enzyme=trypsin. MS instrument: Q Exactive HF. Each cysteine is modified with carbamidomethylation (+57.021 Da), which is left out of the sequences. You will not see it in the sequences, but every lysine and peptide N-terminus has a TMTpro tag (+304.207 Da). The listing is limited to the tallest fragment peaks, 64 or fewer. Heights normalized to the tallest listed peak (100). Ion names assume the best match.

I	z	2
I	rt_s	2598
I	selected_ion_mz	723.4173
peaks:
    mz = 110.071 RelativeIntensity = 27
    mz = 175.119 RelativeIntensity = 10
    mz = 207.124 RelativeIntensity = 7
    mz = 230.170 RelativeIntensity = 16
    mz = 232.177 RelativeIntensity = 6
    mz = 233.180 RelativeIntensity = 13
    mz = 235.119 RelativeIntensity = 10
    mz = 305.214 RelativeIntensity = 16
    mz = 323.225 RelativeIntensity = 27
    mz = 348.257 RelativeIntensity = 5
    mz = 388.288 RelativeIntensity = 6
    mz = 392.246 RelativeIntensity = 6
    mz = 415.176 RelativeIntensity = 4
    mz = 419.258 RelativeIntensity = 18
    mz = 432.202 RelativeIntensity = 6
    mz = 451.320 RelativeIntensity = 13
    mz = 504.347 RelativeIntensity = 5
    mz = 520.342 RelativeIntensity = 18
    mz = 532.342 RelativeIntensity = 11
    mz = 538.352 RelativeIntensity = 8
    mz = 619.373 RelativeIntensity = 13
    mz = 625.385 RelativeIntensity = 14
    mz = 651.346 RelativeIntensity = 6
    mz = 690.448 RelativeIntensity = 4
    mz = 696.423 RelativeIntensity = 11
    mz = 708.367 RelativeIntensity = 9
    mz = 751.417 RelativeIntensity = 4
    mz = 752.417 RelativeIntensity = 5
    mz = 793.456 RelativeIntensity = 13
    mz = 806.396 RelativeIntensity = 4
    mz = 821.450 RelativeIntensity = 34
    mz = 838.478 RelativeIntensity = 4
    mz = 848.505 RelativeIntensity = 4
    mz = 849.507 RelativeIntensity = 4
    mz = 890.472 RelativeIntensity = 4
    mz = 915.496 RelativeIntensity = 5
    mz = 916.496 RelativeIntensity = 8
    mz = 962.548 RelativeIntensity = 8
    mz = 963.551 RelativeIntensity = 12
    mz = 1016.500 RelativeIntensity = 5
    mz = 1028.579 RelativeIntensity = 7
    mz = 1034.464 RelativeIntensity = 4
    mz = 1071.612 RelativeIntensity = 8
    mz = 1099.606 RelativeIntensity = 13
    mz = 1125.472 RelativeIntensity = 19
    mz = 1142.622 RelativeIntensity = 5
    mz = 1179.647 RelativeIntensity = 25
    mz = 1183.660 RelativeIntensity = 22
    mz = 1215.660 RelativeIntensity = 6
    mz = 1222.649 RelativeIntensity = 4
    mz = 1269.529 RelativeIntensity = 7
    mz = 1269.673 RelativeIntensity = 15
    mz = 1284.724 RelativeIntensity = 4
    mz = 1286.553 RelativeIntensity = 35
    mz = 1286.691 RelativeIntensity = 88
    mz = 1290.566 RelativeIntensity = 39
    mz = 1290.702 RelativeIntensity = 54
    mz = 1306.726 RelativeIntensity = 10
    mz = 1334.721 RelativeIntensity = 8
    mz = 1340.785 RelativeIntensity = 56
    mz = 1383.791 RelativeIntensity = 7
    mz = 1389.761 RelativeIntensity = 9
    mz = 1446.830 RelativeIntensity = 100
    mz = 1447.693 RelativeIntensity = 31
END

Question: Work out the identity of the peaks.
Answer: 451.320 y1 +K, 538.352 y2 +S, 625.385 y3 +S, 696.423 y4 +A, 419.258 b1 +N, 532.342 b2 +I, 619.373 b3 +S, 821.450 b5 +MA, 520.342 y2-H2O, 890.472 b6-H2O, 504.347 a2, 793.456 a5, 305.214 intact tag

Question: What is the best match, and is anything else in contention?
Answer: NISMASSK, 99%